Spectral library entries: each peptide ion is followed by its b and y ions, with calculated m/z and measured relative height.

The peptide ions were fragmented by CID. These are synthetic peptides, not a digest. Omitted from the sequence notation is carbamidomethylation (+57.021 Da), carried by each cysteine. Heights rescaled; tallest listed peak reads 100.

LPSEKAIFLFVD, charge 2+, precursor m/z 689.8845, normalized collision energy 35
<peaks>
211.144 1 = b(2)
233.113 25 = y(2)
298.176 1 = b(3)
370.221 1 = b(7)²⁺
380.182 27 = y(3)
427.219 8 = b(4)
493.266 24 = y(4)
500.297 8 = b(9)²⁺
541.300 3 = y(9)²⁺
555.314 16 = b(5)
573.832 60 = b(10)²⁺
584.816 3 = y(10)²⁺
623.366 98 = b(11)²⁺
626.351 23 = b(6)
633.342 65 = y(11)²⁺
640.334 42 = y(5)
739.435 71 = b(7)
753.418 5 = y(6)
824.455 2 = y(7)
886.503 61 = b(8)
952.550 15 = y(8)
999.587 100 = b(9)
1081.593 4 = y(9)
1146.656 78 = b(10)
1168.625 12 = y(10)
1245.724 2 = b(11)
1265.678 2 = y(11)
</peaks>

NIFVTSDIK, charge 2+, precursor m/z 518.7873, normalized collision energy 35
<peaks>
147.113 1 = y(1)
228.134 22 = b(2)
260.197 2 = y(2)
282.155 1 = y(5)²⁺
331.690 1 = y(6)²⁺
375.203 12 = b(3)
375.224 12 = y(3)
405.224 1 = y(7)²⁺
461.766 5 = y(8)²⁺
462.256 5 = y(4)
474.271 7 = b(4)
563.304 10 = y(5)
575.319 2 = b(5)
662.351 18 = b(6)
662.372 18 = y(6)
777.378 3 = b(7)
809.440 100 = y(7)
890.462 2 = b(8)
922.524 1 = y(8)
</peaks>

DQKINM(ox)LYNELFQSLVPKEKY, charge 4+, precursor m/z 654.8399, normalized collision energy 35
<peaks>
220.113 1 = y(3)²⁺
222.127 1 = y(5)³⁺
243.140 1 = b(4)²⁺
244.093 3 = b(2)
255.150 1 = y(6)³⁺
284.160 1 = y(4)²⁺
300.161 1 = b(5)²⁺
310.176 1 = y(2)
332.687 3 = y(5)²⁺
364.541 1 = y(9)³⁺
372.188 2 = b(3)
373.679 4 = b(6)²⁺
382.221 3 = y(6)²⁺
413.564 2 = y(10)³⁺
439.219 2 = y(3)
482.279 2 = y(8)²⁺
485.272 3 = b(4)
494.273 2 = y(12)³⁺
511.752 7 = b(8)²⁺
532.287 2 = y(13)³⁺
546.308 4 = y(9)²⁺
567.314 1 = y(4)
568.774 6 = b(9)²⁺
586.642 7 = y(14)³⁺
599.315 3 = b(5)
619.843 20 = y(10)²⁺
624.336 3 = y(15)³⁺
633.295 13 = b(10)²⁺
664.366 9 = y(5)
673.348 4 = y(16)³⁺
676.385 17 = y(11)²⁺
689.837 7 = b(11)²⁺
711.363 6 = y(17)³⁺
726.714 1 = b(18)³⁺
740.906 22 = y(12)²⁺
746.350 8 = b(6)
749.057 5 = y(18)³⁺
763.371 5 = b(12)²⁺
763.435 5 = y(6)
769.728 1 = b(19)³⁺
791.756 20 = y(19)³⁺
797.927 100 = y(13)²⁺
812.426 1 = b(20)³⁺
827.401 1 = b(13)²⁺
859.434 8 = b(7)
870.917 13 = b(14)²⁺
876.519 1 = y(7)
879.459 53 = y(14)²⁺
927.459 4 = b(15)²⁺
936.001 9 = y(15)²⁺
963.551 2 = y(8)
976.993 1 = b(16)²⁺
1009.519 1 = y(16)²⁺
1022.498 3 = b(8)
1025.519 1 = b(17)²⁺
1066.540 1 = y(17)²⁺
1089.567 1 = b(18)²⁺
1091.609 1 = y(9)
1123.082 1 = y(18)²⁺
1136.541 1 = b(9)
1154.088 1 = b(19)²⁺
1187.130 1 = y(19)²⁺
1238.678 1 = y(10)
1265.583 1 = b(10)
1351.762 1 = y(11)
1378.667 1 = b(11)
1480.805 1 = y(12)
1525.736 1 = b(12)
1757.911 1 = y(14)
1952.979 1 = b(16)
</peaks>